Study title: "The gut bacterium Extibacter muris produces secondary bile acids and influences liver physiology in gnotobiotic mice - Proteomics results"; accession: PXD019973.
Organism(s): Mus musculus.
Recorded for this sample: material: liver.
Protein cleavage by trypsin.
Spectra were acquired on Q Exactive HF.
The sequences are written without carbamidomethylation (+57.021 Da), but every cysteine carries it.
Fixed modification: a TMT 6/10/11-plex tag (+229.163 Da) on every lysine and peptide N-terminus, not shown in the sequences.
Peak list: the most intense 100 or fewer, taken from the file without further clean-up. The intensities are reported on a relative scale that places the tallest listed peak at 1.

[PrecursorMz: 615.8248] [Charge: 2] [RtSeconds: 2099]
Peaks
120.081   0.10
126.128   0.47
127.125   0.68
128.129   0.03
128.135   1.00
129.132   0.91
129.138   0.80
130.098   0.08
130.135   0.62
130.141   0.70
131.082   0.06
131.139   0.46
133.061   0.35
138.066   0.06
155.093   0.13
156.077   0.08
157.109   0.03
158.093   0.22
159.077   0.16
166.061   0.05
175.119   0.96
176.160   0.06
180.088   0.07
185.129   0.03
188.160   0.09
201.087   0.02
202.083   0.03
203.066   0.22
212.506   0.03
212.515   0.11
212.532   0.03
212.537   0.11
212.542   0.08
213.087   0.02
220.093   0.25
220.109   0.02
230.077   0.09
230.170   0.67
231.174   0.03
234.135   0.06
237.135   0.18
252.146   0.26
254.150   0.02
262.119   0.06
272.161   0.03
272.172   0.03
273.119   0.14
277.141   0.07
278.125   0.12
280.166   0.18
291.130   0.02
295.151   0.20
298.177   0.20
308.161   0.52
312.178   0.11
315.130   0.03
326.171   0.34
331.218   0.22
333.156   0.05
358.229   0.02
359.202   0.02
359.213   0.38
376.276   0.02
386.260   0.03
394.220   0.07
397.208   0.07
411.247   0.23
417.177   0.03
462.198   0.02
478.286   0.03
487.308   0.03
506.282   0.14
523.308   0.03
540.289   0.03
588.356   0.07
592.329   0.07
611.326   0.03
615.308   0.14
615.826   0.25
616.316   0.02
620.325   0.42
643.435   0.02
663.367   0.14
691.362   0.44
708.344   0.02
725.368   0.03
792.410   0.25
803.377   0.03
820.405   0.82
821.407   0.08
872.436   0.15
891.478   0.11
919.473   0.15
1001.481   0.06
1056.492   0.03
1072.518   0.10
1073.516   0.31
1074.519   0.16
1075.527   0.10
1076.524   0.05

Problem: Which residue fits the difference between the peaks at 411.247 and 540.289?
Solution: The two peaks differ by 129.042; this matches glutamate (E), residue mass 129.043.

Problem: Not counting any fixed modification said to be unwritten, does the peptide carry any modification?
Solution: Modifications to report: none.

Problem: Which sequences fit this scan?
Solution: {"EFNAEVHR": "99%"}

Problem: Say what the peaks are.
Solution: 175.119 y1, 312.178 y2, 411.247 y3, 540.289 y4, 611.326 y5, 725.368 y6, 872.436 y7, 359.213 b1, 506.282 b2, 620.325 b3, 691.362 b4, 820.405 b5, 919.473 b6, 157.109 y1-H2O, 158.093 y1-NH3, 295.151 y2-NH3, 394.220 y3-NH3, 708.344 y6-NH3, 803.377 b5-NH3, 331.218 a1, 478.286 a2, 592.329 a3, 663.367 a4, 792.410 a5, 891.478 a6, 615.826 precursor++, 201.087 internal AE, 237.135 internal VH, 262.119 internal FN, 315.130 internal NAE, 333.156 internal FNA, 462.198 internal FNAE, 120.081 imm F, 230.170 tag ion, 126.128 reporter ion, 127.125 reporter ion, 128.129 reporter ion, 128.135 reporter ion, 129.132 reporter ion, 129.138 reporter ion, 130.135 reporter ion, 130.141 reporter ion, 131.139 reporter ion, 231.174 tag ion isotope, 821.407 b5 isotope

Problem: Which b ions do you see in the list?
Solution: b1, b2, b3, b4, b5 and b6.

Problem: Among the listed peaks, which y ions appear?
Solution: y1, y2, y3, y4, y5, y6 and y7.